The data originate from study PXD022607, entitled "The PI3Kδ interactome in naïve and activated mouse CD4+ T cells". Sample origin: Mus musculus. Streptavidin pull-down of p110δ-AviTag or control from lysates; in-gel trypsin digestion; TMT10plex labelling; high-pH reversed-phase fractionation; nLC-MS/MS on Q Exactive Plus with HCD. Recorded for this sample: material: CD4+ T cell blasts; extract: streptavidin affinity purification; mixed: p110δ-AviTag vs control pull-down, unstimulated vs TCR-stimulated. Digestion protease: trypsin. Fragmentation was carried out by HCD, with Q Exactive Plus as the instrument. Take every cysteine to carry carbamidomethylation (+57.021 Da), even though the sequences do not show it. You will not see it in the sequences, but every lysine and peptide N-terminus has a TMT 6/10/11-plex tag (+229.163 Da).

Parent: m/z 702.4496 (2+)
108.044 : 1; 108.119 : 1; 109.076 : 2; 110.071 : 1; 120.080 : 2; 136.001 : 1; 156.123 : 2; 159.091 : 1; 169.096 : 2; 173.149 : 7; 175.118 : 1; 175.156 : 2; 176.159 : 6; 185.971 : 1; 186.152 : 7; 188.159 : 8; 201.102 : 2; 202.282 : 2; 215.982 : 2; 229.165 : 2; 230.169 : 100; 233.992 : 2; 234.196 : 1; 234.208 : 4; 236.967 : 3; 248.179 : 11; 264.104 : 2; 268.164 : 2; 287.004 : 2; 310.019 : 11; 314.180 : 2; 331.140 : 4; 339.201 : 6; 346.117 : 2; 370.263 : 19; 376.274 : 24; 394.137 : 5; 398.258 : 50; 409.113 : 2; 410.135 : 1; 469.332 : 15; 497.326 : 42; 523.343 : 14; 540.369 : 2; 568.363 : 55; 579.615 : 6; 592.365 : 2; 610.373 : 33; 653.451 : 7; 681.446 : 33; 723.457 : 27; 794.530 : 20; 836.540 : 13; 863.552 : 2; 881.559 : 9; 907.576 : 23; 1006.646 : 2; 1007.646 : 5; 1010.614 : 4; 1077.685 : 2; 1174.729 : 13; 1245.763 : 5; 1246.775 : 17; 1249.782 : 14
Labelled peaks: whole tag = 230.169; b4 = 568.363; b2 = 398.258; b3 = 497.326; y3 = 610.373; b5 = 681.446; y4 = 723.457; y1 = 376.274; y6 = 907.576; b6 = 794.530; a2 = 370.263; a3 = 469.332; y2 = 523.343; y5 = 836.540; b7 = 881.559; a5 = 653.451; b8-18 = 1010.614; a4 = 540.369; y7 = 1006.646; b7-18 = 863.552; imm. F = 120.080; y8 = 1077.685; y3-18 = 592.365
Putative peptide: PAVAILSFK (99%)
PTMs: only the fixed ones
Elemental formula: C62[13C]8H116N12[15N]2O15
Share of listed intensity explained: 75%
Bond coverage: 8 of 8
From protein: WD repeat and HMG-box DNA-binding protein 1 (Wdhd1, P59328)
Residues: 697-705
Taxon: Mus musculus